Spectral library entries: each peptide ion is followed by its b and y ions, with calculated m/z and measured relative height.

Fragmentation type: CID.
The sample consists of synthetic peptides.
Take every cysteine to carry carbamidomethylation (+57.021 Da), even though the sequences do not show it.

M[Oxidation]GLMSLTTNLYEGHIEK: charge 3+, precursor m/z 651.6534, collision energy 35
205.064 4% <b2>
276.155 2% <y2>
318.148 18% <b3>
389.239 2% <y3>
438.217 3% <y7++>
449.189 3% <b4>
494.759 2% <y8++>
526.298 2% <y4>
536.221 2% <b5>
551.780 4% <y9++>
583.320 9% <y5>
602.304 6% <y10++>
709.370 12% <y12++>
712.362 9% <y6>
750.352 2% <b7>
752.886 43% <y13++>
782.860 4% <b14++>
818.406 100% <y14++>
839.402 3% <b15++>
851.400 1% <b8>
875.426 29% <y7>
903.924 13% <b16++>
965.443 2% <b9>
988.510 3% <y8>
1078.527 3% <b10>
1102.553 2% <y9>
1203.600 1% <y10>

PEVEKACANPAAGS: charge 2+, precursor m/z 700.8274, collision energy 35
227.103 8% <b2>
305.146 1% <y4>
326.171 12% <b3>
402.198 46% <y5>
443.210 1% <b8++>
455.214 17% <b4>
500.232 5% <b9++>
516.241 17% <y6>
548.758 9% <b10++>
583.309 16% <b5>
584.277 40% <b11++>
587.278 9% <y7>
619.795 100% <b12++>
648.306 67% <b13++>
652.301 3% <y13++>
654.346 19% <b6>
747.309 8% <y8>
814.376 17% <b7>
818.346 9% <y9>
885.413 33% <b8>
946.441 10% <y10>
999.456 77% <b9>
1075.484 11% <y11>
1096.509 2% <b10>
1167.546 9% <b11>
1174.552 14% <y12>
1238.583 2% <b12>

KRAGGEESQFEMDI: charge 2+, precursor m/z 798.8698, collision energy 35
247.129 2% <y2>
285.203 2% <b2>
378.169 4% <y3>
408.204 2% <b8++>
413.262 1% <b4>
470.283 2% <b5>
472.233 2% <b9++>
507.212 2% <y4>
545.767 7% <b10++>
599.326 8% <b6>
610.289 30% <b11++>
654.280 4% <y5>
675.809 33% <b12++>
728.369 16% <b7>
733.322 100% <b13++>
734.822 8% <y13++>
782.339 5% <y6>
815.401 3% <b8>
869.371 2% <y7>
943.459 18% <b9>
998.414 2% <y8>
1090.528 15% <b10>
1219.570 14% <b11>
1312.536 2% <y12>
1350.611 2% <b12>
1468.637 3% <y13>

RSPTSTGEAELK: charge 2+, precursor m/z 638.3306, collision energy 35
244.140 5% <b2>
260.197 27% <y2>
341.193 1% <b3>
389.239 4% <y3>
408.696 4% <b8++>
442.241 4% <b4>
444.215 9% <b9++>
460.277 24% <y4>
468.238 2% <y9++>
508.736 7% <b10++>
516.764 4% <y10++>
529.273 6% <b5>
560.280 4% <y11++>
565.278 4% <b11++>
589.319 8% <y5>
630.321 63% <b6>
646.341 2% <y6>
687.342 4% <b7>
747.388 4% <y7>
816.385 41% <b8>
834.420 6% <y8>
887.422 26% <b9>
1016.464 100% <b10>
1032.521 9% <y10>
1119.553 6% <y11>
1129.548 38% <b11>

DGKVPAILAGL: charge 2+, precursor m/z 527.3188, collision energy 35
189.123 8% <y2>
260.160 16% <y3>
301.151 4% <b3>
373.245 29% <y4>
397.742 48% <b8++>
400.219 20% <b4>
433.261 100% <b9++>
441.295 3% <y9++>
461.771 94% <b10++>
469.805 4% <y10++>
486.329 5% <y5>
497.272 2% <b5>
557.366 1% <y6>
568.309 5% <b6>
654.419 24% <y7>
681.393 44% <b7>
753.487 16% <y8>
794.477 43% <b8>
865.514 24% <b9>
922.536 17% <b10>